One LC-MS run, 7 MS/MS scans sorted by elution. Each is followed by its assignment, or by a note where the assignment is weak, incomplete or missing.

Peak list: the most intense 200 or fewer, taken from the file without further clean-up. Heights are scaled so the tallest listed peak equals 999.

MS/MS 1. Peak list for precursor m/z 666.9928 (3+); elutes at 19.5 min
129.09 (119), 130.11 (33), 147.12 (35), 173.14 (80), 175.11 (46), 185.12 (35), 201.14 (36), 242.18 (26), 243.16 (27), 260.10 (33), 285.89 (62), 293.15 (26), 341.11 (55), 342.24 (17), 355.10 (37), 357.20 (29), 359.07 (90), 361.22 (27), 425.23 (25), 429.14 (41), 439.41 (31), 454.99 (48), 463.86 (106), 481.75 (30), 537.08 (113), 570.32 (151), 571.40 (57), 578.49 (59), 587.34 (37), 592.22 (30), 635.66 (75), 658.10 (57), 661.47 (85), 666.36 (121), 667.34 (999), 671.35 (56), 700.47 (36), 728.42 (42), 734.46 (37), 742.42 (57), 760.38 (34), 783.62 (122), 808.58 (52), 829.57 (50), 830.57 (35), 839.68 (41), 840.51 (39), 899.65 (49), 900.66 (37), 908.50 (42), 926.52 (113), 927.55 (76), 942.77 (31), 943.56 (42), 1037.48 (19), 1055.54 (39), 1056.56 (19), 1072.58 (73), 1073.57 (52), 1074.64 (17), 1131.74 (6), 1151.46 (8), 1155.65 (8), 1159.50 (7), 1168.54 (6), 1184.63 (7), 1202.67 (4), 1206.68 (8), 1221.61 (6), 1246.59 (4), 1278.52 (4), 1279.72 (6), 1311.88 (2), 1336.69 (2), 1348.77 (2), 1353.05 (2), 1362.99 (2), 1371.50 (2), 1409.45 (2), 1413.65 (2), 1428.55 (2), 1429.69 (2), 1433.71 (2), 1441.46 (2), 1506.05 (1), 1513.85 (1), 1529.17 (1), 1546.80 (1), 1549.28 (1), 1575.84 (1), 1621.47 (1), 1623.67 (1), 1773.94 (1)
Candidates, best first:
1) MKTPENLEEPSATPNPSR as its M+1 isotope | 0.99
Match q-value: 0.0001
Explained peaks:
y1	175.11
b2-H2O	242.18
b2-NH3	243.16
b2	260.10
y5^2	285.89
y3	359.07
b3	361.22
y9^2	463.86
b9^2	537.08
y5	570.32
y5+i	571.40
b5	587.34
y6	671.35
y7	742.42
y8	829.57
y8+i	830.57
y9-H2O	908.50
y9	926.52
y9+i	927.55
b8	943.56
y10	1055.54
y10+i	1056.56
b9	1072.58
b9+i	1073.57
b10-H2O	1151.46
y11	1184.63
y12-H2O	1279.72

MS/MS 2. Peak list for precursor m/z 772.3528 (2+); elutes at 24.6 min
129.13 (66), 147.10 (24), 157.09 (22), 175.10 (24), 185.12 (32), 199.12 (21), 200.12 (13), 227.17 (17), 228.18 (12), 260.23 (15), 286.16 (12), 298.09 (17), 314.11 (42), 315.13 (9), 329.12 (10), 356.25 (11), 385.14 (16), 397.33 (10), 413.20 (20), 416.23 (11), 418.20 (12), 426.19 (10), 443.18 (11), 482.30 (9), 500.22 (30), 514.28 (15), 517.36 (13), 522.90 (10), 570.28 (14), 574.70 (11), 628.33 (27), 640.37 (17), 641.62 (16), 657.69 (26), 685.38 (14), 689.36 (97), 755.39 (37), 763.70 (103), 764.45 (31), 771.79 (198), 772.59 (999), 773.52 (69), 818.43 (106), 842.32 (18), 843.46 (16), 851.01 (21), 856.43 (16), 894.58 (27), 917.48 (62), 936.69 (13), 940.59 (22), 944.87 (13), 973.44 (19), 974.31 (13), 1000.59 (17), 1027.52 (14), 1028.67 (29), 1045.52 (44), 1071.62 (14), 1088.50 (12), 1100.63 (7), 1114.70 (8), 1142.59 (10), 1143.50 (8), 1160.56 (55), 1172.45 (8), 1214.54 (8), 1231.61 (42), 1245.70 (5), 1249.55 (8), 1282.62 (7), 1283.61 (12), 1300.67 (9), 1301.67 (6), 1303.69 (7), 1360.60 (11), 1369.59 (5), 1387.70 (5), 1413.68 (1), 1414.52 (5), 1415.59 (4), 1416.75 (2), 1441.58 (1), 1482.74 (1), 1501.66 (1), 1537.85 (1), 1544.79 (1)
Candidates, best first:
1) KAEQLMSDENCFK as its M+1 isotope | 0.99
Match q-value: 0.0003
Explained peaks:
y1-H2O	129.13
y1	147.10
b3	329.12
y3	397.33
b5	570.28
y5	640.37
y6	755.39
parent-NH3^2	763.70
y7	842.32
y8	973.44
y8+i	974.31
y10	1214.54
b11-H2O	1231.61
b11	1249.55
y12	1414.52
y12+i	1415.59

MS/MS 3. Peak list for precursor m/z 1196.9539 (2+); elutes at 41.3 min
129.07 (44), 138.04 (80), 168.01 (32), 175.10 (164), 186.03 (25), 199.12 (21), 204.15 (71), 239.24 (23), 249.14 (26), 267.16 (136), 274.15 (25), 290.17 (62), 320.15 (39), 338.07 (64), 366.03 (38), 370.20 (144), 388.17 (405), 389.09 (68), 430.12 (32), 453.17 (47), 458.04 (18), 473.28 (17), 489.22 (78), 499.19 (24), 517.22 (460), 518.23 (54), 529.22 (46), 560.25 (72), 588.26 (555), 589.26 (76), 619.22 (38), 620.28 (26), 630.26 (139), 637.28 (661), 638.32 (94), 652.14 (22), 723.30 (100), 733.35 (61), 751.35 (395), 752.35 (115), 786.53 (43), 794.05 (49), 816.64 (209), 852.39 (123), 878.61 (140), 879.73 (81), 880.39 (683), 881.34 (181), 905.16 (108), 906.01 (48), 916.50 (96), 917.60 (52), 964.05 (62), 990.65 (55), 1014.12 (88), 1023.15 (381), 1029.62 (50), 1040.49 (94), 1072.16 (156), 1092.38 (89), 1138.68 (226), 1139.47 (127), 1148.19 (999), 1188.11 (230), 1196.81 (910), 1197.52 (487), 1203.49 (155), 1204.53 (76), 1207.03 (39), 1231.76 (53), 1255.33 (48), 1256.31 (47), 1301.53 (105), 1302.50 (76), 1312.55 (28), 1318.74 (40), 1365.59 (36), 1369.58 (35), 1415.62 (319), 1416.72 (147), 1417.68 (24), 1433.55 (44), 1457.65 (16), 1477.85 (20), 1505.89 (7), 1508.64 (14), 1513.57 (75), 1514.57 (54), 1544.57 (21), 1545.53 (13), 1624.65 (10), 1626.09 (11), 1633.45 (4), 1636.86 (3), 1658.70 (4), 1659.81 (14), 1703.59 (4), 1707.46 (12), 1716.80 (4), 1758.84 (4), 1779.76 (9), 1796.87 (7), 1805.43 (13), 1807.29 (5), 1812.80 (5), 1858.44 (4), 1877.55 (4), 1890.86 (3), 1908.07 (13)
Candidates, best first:
1) SYHEAYEPDYGGGYS[Phospho]PSYDR | 0.99
Error: -1.0 ppm
Explained peaks:
y1	175.10
y2	290.17
b3-H2O	370.20
b3	388.17
b3+i	389.09
y3	453.17
a4	489.22
b4-H2O	499.19
b4	517.22
b4+i	518.23
a5	560.25
b5	588.26
b5+i	589.26
y5	637.28
y5+i	638.32
a6	723.30
b6-H2O	733.35
b6	751.35
b6+i	752.35
a7	852.39
b16-H3PO4^2	878.61
b7	880.39
b7+i	881.34
y18-H3PO4^2	1023.15
y10-H3PO4	1040.49
y18^2	1072.16
b9	1092.38
parent-H3PO4^2	1148.19
parent-H2O^2	1188.11
y11-H3PO4	1203.49
y11-H3PO4+i	1204.53
y11	1301.53
y11+i	1302.50
b11	1312.55
b12	1369.58
y13-H3PO4	1415.62
y13-H3PO4+i	1416.72
y13	1513.57
y13+i	1514.57
y14-H3PO4	1544.57
y14-H3PO4+i	1545.53
y14-H2O	1624.65
b15-H3PO4	1658.70

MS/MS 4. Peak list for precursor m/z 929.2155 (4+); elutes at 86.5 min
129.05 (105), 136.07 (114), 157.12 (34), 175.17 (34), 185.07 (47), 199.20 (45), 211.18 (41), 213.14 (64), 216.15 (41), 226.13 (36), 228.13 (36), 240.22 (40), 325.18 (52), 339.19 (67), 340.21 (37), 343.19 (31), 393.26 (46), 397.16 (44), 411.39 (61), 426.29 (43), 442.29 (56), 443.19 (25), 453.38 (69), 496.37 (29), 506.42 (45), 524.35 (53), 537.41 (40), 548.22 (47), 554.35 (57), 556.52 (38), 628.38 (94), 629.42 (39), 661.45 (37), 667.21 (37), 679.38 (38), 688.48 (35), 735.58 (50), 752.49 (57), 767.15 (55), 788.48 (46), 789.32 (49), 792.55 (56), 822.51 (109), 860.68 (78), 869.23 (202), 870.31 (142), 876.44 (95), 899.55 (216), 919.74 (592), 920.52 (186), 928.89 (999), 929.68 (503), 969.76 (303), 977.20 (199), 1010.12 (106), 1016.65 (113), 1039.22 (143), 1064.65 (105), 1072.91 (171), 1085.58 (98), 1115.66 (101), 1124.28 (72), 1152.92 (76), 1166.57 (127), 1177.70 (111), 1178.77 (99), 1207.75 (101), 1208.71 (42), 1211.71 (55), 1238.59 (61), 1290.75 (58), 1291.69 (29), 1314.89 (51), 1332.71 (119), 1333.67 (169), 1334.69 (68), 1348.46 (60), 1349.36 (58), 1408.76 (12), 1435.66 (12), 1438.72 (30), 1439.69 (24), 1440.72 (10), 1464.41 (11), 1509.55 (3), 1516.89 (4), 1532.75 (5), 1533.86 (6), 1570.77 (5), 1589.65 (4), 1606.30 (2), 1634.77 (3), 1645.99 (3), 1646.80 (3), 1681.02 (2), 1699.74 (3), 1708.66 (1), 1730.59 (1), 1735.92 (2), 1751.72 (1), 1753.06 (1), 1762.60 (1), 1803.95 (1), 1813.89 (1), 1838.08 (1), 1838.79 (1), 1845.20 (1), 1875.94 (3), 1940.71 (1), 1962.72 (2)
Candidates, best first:
1) KSPLQYADICPDPSASCVTGFN[Deamidated]QILLESHRPVQV | 0.35
2) KSPLQYADICPDPSASCVTGFNQ[Deamidated]ILLESHRPVQV | 0.30
3) KSPLQYADICPDPSASCVTGFNQILLESHRPVQV as its M+1 isotope | 0.20
Explained peaks (best match):
imm. Y	136.07
b3^2	157.12
b2-NH3	199.20
b2	216.15
y2-H2O	228.13
b4	426.29
y4	442.29
b5-NH3	537.41
b5	554.35
y6	735.58
b7	788.48
y7	822.51
y17^2	969.76
b9	1016.65
y9	1064.65
b31^3	1124.28
y10	1177.70
y10+i	1178.77
y11	1290.75
y11+i	1291.69
b18	1875.94

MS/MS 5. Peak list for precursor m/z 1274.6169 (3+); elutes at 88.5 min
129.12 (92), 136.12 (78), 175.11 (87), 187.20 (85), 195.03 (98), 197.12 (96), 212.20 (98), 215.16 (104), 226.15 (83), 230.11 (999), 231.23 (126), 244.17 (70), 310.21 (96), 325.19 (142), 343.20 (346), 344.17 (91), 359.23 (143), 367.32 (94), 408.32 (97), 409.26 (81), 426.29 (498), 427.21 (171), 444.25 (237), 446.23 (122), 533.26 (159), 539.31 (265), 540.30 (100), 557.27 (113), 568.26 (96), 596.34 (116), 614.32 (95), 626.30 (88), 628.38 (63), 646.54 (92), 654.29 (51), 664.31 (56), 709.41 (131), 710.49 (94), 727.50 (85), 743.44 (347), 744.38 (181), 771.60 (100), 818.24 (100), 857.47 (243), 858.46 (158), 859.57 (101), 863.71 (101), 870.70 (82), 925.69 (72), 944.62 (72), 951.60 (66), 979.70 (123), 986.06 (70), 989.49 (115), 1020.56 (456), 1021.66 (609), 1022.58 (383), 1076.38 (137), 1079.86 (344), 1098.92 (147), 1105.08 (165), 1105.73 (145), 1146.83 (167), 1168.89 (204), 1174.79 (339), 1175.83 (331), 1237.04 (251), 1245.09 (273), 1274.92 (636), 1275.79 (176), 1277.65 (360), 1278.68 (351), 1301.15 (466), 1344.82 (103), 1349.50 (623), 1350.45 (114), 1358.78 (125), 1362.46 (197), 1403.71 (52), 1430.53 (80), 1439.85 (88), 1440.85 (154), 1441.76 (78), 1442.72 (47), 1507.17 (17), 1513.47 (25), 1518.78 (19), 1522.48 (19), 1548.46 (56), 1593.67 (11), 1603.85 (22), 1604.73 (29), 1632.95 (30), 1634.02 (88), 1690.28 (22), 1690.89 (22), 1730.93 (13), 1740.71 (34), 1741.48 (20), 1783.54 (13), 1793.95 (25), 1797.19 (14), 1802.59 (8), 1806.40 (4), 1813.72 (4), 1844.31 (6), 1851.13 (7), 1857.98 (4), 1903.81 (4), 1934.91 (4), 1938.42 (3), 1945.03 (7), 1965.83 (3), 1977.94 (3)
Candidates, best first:
1) TQLTIGLSEYENPVHSPYTSYYGSIYNPLSSPSR as its M+1 isotope | 0.40
2) TQLTIGLSEYEN[Deamidated]PVHSPYTSYYGSIYNPLSSPSR | 0.30
3) TQLTIGLSEYENPVHSPYTSYYGSIYN[Deamidated]PLSSPSR | 0.10
Explained peaks (best match):
imm. Y	136.12
y1	175.11
b2-H2O	212.20
b2	230.11
y2-H2O	244.17
b3-H2O	325.19
b3	343.20
y3	359.23
b4-H2O	426.29
b4	444.25
y4	446.23
y5	533.26
b5-H2O	539.31
b5	557.27
b6-H2O	596.34
b6	614.32
y6-H2O	628.38
b7-H2O	709.41
b7	727.50
y7	743.44
y7+i	744.38
y8	857.47
y8+i	858.46
y9	1020.56
y22^2	1237.04
y12	1277.65
y12+i	1278.68
b23^2	1301.15
b24^2	1344.82
y25^2	1439.85
y13	1440.85
y13+i	1441.76
y14	1603.85
y28^2	1604.73
y29^2	1632.95
y15	1690.89

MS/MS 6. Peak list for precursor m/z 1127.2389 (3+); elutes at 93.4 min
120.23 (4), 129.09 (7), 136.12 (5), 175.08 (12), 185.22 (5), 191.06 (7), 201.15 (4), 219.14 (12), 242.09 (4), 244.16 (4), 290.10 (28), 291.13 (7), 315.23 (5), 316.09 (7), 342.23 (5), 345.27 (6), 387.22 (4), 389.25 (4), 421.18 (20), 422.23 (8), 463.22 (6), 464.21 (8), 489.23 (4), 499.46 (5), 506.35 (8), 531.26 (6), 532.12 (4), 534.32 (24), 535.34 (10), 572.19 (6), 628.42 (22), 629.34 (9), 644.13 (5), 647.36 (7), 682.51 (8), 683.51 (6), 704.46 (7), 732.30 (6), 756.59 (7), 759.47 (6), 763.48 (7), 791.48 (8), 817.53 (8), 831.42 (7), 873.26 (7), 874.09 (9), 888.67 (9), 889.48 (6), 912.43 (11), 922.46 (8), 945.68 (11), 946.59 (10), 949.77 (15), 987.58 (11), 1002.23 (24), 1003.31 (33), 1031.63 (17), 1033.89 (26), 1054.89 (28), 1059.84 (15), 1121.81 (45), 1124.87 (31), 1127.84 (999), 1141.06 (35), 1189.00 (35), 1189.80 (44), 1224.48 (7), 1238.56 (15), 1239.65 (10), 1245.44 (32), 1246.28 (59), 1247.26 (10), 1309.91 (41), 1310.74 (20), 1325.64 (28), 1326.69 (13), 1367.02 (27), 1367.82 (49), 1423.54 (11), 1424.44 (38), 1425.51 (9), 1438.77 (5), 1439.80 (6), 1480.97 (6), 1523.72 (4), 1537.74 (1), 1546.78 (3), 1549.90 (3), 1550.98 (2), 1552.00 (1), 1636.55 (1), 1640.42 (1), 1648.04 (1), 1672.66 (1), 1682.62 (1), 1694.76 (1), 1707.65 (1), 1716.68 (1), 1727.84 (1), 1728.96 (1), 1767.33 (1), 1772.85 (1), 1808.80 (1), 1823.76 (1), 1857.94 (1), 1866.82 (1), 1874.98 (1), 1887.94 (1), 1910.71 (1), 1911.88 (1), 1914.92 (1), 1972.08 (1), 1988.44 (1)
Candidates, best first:
1) AFAMIIDKLEEDINSSMTN[Deamidated]STAASRPPVTLR | 0.70
2) AFAMIIDKLEEDIN[Deamidated]SSMTNSTAASRPPVTLR | 0.10
Localization is not certain.
Explained peaks (best match):
imm. F	120.23
y1	175.08
a2	191.06
b2-H2O	201.15
b2	219.14
b3	290.10
y3	389.25
b4	421.18
b4+i	422.23
y8^2	463.22
a5	506.35
b5	534.32
b5+i	535.34
y12^2	628.42
b6	647.36
y6	682.51
y26^3	949.77
y19^2	1002.23
b9	1003.31
b29^3	1031.63
y29^3	1054.89
y20^2	1059.84
y21^2	1124.87
y22^2	1189.00
y23^2	1245.44
y24^2	1309.91
y25^2	1367.02
y26^2	1423.54
b29^2	1546.78

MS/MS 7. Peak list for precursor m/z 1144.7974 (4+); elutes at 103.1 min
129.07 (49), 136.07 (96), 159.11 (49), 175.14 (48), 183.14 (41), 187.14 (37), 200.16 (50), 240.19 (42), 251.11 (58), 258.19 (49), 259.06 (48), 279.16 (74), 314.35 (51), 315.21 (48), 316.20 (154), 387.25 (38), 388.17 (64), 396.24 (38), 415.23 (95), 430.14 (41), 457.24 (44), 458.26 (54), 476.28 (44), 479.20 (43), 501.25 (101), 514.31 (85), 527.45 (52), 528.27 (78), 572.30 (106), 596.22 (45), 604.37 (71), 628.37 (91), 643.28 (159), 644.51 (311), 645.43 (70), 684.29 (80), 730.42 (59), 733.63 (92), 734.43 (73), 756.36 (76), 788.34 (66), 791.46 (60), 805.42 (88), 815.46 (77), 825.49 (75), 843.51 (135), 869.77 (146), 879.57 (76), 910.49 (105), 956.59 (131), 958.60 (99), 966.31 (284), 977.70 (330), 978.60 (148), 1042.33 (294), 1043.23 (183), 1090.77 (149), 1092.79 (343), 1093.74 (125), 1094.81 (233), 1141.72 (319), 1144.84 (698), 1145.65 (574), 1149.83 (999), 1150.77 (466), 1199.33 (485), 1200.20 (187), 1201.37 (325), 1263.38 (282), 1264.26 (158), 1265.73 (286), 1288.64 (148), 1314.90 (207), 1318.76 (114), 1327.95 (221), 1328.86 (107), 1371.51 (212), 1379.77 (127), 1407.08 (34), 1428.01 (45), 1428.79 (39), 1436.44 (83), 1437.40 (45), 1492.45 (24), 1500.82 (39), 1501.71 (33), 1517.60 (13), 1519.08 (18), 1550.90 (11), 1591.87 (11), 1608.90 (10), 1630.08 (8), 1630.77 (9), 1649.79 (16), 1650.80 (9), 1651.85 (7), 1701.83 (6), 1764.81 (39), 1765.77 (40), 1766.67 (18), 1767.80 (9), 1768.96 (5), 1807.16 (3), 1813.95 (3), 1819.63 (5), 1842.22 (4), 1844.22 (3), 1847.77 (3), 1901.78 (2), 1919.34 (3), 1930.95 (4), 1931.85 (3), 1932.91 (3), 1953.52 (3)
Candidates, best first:
1) WEVLDSLLAQYGTVENCEQVNTESETAVVNVTYSNREQTR as its M+1 isotope | 0.65
2) WEVLDSLLAQYGTVENCEQVN[Deamidated]TESETAVVNVTYSNREQTR | 0.10
Explained peaks (best match):
imm. Y	136.07
y1	175.14
y2-H2O	258.19
b2	316.20
b3	415.23
b9^2	514.31
y8^2	527.45
b4	528.27
b5	643.28
y11^2	684.29
b6	730.42
a7	815.46
b7-H2O	825.49
b7	843.51
y15^2	869.77
b8	956.59
y17^2	977.70
y18^2	1042.33
y19^2	1092.79
y20^2	1149.83
y21^2	1199.33
y32-H2O^3	1201.37
y22^2	1263.38
b11	1318.76
y23^2	1327.95
y25^2	1436.44
y26^2	1500.82

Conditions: The biological material was derived from Mus musculus. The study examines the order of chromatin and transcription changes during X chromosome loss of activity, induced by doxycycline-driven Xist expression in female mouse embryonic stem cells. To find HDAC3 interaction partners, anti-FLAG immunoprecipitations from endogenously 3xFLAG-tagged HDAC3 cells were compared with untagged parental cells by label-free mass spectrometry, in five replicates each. Nuclear extracts, anti-FLAG M2 magnetic bead IP, on-bead trypsin/LysC digestion, C18 StageTip desalting; nano-LC on 50 cm C18 column, 100 min gradient, Orbitrap Fusion with HCD fragmentation and ion trap MS2; label-free quantification. Protease: trypsin. Peptides were fragmented with HCD and the spectra were recorded on Orbitrap Fusion. Fragment tolerance: 0.5 m/z.